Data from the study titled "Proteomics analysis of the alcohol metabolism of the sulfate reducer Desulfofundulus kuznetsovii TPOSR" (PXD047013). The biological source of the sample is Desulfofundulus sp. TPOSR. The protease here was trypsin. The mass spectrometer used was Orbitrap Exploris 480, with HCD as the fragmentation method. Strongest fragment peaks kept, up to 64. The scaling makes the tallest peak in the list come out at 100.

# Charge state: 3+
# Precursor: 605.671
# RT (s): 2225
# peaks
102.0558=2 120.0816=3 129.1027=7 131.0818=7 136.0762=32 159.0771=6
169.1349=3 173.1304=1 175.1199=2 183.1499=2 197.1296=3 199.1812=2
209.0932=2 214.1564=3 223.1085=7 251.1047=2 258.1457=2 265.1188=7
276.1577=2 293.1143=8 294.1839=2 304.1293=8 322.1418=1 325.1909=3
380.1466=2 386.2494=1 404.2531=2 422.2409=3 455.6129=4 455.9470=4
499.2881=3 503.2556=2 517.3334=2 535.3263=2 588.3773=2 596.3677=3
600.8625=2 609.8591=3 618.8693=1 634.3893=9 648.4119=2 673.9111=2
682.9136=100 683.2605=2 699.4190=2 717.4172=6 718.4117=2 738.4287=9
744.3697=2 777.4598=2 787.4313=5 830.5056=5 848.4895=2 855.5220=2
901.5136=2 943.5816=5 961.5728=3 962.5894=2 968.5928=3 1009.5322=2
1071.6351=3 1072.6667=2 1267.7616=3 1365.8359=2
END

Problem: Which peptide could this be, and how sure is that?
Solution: ASYEPPVQLLEALKEK
Estimated probability: 99%

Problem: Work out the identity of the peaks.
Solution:
682.9136 → y12++
136.0762 → imm(Y)
738.4287 → y13-H2O++
634.3893 → y11++
304.1293 → b3-H2O
293.1143 → int. YE
265.1188 → int. YE-CO
129.1027 → y1-H2O
131.0818 → a2
223.1085 → int. SY-CO
717.4172 → y6
159.0771 → b2
943.5816 → y8
830.5056 → y7
325.1909 → int. PVQ
169.1349 → int. PV-CO
422.2409 → int. PPVQ
1267.7616 → y11
1071.6351 → y9
197.1296 → int. PV
276.1577 → y2
673.9111 → y12-H2O++
535.3263 → int. PPVQL
648.4119 → int. PPVQLL
588.3773 → y5
102.0558 → imm(E)
294.1839 → int. PPV
251.1047 → int. SY
517.3334 → y4
699.4190 → y6-H2O
404.2531 → y3
380.1466 → int. SYE
258.1457 → y2-H2O
744.3697 → b7
322.1418 → b3
386.2494 → y3-H2O